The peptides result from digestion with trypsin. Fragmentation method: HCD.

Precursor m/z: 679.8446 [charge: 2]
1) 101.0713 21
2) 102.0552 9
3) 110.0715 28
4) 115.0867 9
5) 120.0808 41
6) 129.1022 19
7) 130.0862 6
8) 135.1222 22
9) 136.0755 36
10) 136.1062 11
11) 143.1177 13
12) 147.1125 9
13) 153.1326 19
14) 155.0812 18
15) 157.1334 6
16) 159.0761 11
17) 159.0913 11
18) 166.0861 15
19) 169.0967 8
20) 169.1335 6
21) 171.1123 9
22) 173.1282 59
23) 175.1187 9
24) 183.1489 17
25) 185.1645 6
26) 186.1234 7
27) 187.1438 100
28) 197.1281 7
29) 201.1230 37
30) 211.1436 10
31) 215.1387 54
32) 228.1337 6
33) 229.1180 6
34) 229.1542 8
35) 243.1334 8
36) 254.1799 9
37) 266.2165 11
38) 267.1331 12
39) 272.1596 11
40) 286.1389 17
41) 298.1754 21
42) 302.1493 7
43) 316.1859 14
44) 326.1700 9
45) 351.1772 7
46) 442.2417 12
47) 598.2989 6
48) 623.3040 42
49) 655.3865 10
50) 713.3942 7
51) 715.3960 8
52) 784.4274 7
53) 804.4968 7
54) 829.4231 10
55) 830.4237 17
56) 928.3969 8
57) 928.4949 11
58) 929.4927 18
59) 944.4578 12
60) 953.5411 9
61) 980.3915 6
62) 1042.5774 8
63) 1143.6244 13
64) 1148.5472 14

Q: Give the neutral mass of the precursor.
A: Taking the proton mass 1.00728 off the m/z and then multiplying by 2 gives 1357.675 Da.

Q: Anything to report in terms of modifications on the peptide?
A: The answer is yes: carbamidomethylation on C5 and a heavy SILAC label on K12.

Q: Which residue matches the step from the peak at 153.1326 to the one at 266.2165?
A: Peak-to-peak difference 113.0839; matches leucine or isoleucine (L/I), residue mass 113.0841.

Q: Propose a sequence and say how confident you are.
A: IPGFC[Carbamidomethyl]EGGFQIK[Label:13C(6)]
Estimated confidence: 99%
Other possibilities: none

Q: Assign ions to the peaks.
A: y1 +K[Label:13C(6)] 153.1326, y2 +I 266.2165, y6 655.3865, y7 +E 784.4274, y8 +C[Carbamidomethyl] 944.4578, y10 +GF 1148.5472, y11++ +P 623.3040, b2 +IP 211.1436, y1-H2O 135.1222, y1-NH3 136.1062, a2 183.1489, Q immonium 101.0713, E immonium 102.0552, F immonium 120.0808

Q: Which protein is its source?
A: Serine incorporator 3 (Serinc3, Q9QZI9), residues 68 to 79.

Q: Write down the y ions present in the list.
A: y1, y2, y6, y7, y8, y10 and y11.

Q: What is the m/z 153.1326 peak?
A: The ion at m/z 153.1326 is y1, corresponding to the last residue (K), charge 1+.

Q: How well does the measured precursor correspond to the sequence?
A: Against the calculated m/z of 679.8471, the error is -3.6 ppm.